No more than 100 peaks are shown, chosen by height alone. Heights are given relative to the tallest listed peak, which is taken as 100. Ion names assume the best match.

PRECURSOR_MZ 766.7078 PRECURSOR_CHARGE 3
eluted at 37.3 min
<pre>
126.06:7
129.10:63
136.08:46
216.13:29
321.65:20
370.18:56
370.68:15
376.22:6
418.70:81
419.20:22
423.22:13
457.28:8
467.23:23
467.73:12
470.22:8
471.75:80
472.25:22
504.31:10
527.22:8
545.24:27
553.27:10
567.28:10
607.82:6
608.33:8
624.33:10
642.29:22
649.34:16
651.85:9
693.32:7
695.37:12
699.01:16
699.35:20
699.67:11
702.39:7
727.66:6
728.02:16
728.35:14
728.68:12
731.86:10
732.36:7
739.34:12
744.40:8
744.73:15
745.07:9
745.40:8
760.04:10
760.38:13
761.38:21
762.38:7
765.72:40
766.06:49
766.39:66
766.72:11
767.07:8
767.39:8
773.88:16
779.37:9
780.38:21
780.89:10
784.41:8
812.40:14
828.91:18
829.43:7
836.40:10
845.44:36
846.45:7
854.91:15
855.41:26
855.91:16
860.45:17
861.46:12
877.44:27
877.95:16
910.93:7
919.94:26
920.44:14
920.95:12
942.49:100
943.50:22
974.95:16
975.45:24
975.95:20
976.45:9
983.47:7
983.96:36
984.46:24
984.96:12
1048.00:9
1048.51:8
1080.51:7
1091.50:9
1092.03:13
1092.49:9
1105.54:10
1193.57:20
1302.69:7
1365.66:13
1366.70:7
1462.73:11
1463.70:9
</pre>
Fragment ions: 376.22 is y3 +KTQ, 504.31 is y4 +K, 845.44 is y7 +PED, 423.22 is y7 2+, 942.49 is y8 +P, 471.75 is y8 2+, 1105.54 is y9 +Y, 553.27 is y9 2+, 1365.66 is y11 +PY, 1462.73 is y12 +P, 731.86 is y12 2+, 780.38 is y13 2+ +P, 828.91 is y14 2+ +P, 877.44 is y15 2+ +P, 545.24 is b5, 642.29 is b6 +P, 739.34 is b7 +P, 836.40 is b8 +P, 1193.57 is b11 +PPY, 527.22 is b5-H2O, 470.22 is internal PEDK, 567.28 is internal PPEDK, 649.34 is internal PPPPPY, 695.37 is internal PPEDKK, 136.08 is imm Y, 472.25 is y8 2+ M+1, 732.36 is y12 2+ M+1, 780.89 is y13 2+ M+1, 877.95 is y15 2+ M+1, 943.50 is y8 M+1
Top candidate: MPTSQPPPPPYYPPEDKKTQ
Confidence in the match: very high, 98%
PTMs: none
Molecular formula: C105H156N24O32S
Calculated mass: 2297.1038 Da
Precursor mass error: -1.0 ppm
Intensity explained: 35%
Cleavages seen: 10 of 19
Stretches of unproven order: M1-Q5, P10-Y11, P14-D16, K18-Q20

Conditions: The material is from Homo sapiens. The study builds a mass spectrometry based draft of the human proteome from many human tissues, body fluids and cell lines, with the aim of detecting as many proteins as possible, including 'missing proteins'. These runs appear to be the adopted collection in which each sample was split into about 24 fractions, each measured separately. Fragmented by HCD.